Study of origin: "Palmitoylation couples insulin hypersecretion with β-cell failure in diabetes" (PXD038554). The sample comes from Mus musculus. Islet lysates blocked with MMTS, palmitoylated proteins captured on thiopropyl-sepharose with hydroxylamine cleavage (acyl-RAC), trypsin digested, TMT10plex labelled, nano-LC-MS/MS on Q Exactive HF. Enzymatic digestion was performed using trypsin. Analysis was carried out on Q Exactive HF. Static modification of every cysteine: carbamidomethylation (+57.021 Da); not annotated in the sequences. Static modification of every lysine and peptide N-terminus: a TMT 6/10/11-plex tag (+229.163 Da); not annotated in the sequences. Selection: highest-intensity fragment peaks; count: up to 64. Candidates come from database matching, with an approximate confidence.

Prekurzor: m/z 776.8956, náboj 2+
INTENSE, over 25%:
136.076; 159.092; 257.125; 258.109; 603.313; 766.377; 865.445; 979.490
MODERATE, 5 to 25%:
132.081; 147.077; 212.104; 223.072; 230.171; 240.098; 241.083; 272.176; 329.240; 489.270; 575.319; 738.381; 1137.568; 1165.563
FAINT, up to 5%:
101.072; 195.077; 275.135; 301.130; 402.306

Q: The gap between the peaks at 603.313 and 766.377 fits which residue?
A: The gap equals 163.064 and corresponds to tyrosine (Y), which has a residue mass of 163.063.

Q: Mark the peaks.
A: 147.077: y1 +Q; 275.135: y2 +Q; 329.240: b1 +V; 489.270: b2 +C; 603.313: b3 +N; 766.377: b4 +Y; 865.445: b5 +V; 979.490: b6 +N; 1165.563: b7 +W; 257.125: y2-H2O; 258.109: y2-NH3; 575.319: a3; 738.381: a4; 1137.568: a7; 301.130: int. NW; 101.072: immonium Q; 136.076: immonium Y; 159.092: immonium W; 230.171: whole tag

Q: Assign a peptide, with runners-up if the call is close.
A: VCNYVNWIQQ - high, 99%

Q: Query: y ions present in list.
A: y1 and y2.

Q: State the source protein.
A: Trypsin (P00761, Sus scrofa), residues 217 to 226.

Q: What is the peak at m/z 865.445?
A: The signal at m/z 865.445 corresponds to b5, namely the first 5 residues (VCNYV), charge 1+.

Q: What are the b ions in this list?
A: b1, b2, b3, b4, b5, b6 and b7.